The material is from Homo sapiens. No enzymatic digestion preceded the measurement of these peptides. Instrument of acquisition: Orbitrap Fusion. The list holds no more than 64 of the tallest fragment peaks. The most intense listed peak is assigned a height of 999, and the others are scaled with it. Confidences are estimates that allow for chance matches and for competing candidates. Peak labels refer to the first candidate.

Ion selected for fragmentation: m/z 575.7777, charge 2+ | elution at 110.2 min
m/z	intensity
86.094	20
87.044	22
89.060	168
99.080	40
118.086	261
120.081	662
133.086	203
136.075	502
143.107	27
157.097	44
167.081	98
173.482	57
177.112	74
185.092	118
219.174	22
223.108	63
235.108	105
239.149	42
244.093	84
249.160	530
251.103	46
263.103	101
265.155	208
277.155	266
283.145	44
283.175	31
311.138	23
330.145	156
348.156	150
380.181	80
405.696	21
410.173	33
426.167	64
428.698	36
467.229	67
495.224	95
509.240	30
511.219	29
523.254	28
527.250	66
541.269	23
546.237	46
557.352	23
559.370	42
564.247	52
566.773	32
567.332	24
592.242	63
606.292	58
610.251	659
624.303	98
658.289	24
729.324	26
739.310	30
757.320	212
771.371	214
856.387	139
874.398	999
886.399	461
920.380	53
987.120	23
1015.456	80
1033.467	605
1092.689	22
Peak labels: y1 +V (118.09) | y2 +F (265.16) | y3 +D (380.18) | y4 +F (527.25) | y7 +PSY (874.40) | b2 +YI (277.16) | b5 +PSY (624.30) | b6 +F (771.37) | b7 +D (886.40) | b8 +F (1033.47) | y4-H2O (509.24) | y7-H2O (856.39) | b5-H2O (606.29) | b8-H2O (1015.46) | a2 (249.16) | precursor-H2O++ (566.77) | PS-CO internal (157.10) | PS-H2O internal (167.08) | PS internal (185.09) | SY-CO internal (223.11) | FD-CO internal (235.11) | SY internal (251.10) | FD internal (263.10) | YF-CO internal (283.15) | YF internal (311.14) | PSY-H2O internal (330.15) | PSY internal (348.16) | FDF internal (410.17) | YFD internal (426.17) | PSYF internal (495.22) | PSYFD internal (610.25) | PSYFDF internal (757.32) | imm. F (120.08) | imm. Y (136.08)
Matches: {"YIPSYFDFV": "secure"}
Modified residues: none
Chemical formula: C59H75N9O15
Calculated monoisotopic mass: 1149.5383 Da
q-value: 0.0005
Organism: Homo sapiens
Neutral mass: 1149.541 Da